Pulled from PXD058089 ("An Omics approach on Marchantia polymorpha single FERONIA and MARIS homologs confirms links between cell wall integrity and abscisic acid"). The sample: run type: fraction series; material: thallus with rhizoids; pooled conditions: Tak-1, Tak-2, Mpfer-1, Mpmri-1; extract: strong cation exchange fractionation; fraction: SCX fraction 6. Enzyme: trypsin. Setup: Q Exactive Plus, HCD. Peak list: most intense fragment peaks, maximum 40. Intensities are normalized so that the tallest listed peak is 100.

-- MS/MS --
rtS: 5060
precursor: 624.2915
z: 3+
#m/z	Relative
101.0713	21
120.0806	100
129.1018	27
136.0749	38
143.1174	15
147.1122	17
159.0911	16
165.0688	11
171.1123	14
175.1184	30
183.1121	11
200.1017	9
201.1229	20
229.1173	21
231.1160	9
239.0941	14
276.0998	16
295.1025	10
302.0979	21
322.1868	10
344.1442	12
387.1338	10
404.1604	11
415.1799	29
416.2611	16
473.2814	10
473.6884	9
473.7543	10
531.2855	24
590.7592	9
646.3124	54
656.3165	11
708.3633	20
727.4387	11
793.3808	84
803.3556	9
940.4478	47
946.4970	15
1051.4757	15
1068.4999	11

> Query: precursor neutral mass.
Applying (m/z − 1.00728) × 3 yields 1869.853 Da.

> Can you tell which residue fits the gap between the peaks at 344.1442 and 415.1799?
For a gap of 71.0357, the match is alanine (A), with residue mass 71.0371.

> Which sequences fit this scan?
1. IDDALQM[Oxidation]QFFDDQLR (0.99)

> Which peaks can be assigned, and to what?
imm(Q)	101.07
imm(F)	120.08
y1	175.12
a2	201.12
b2	229.12
internal-QM[Oxidation]	276.10
internal-DDA	302.10
b3	344.14
internal-QM[Oxidation]Q	404.16
b4	415.18
y3	416.26
y4	531.29
y5	646.31
b6	656.32
y6	793.38
b7	803.36
y7	940.45
y8-NH3	1051.48
y8	1068.50

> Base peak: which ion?
What appears at m/z 120.0806 is imm(F), namely the immonium ion of phenylalanine.